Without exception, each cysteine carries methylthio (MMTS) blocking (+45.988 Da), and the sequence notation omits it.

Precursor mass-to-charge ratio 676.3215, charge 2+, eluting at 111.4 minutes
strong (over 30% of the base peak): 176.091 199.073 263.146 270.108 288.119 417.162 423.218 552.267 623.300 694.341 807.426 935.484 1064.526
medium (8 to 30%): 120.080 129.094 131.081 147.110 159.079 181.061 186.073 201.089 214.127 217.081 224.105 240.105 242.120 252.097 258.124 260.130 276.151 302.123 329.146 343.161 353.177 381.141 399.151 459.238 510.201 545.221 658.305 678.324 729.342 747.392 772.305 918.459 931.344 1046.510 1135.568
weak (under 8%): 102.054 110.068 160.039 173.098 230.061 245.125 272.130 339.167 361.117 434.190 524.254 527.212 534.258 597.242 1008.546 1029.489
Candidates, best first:
1. [Acetyl]-SSAEQLAAEFEK | very strong, 99%
Theoretical neutral mass: 1350.6303 Da | Precursor mass error: -1.4 ppm | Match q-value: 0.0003 | From protein: Plasmid stabilization protein (HPBE_LOCUS12266, A0A183FVD7) | Protein's organism: Heligmosomoides polygyrus | Stretches of unproven order: S1-S2, E9-K12
Matched peaks:
a1: 102.054
imm F: 120.080
b2-H2O: 199.073
int. AE: 201.089
b2: 217.081
b3-H2O: 270.108
b3: 288.119
int. AEQ: 329.146
b4-H2O: 399.151
b4: 417.162
y8-H2O++: 459.238
y9-NH3++: 524.254
b5-H2O: 527.212
y4-H2O: 534.258
b5: 545.221
y4: 552.267
y5: 623.300
b6: 658.305
y6: 694.341
b7: 729.342
y7: 807.426
y8-NH3: 918.459
y8: 935.484
y9-H2O: 1046.510
y9: 1064.526
y10: 1135.568

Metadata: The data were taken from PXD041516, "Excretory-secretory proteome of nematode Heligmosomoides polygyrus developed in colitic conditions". The sample analysed here came from Heligmosomoides polygyrus bakeri. Recorded for this sample: material: excretory-secretory products; time: L4 stage (6 days post infection). The peptides result from digestion with trypsin. What were the spectra measured on? LTQ Orbitrap Elite.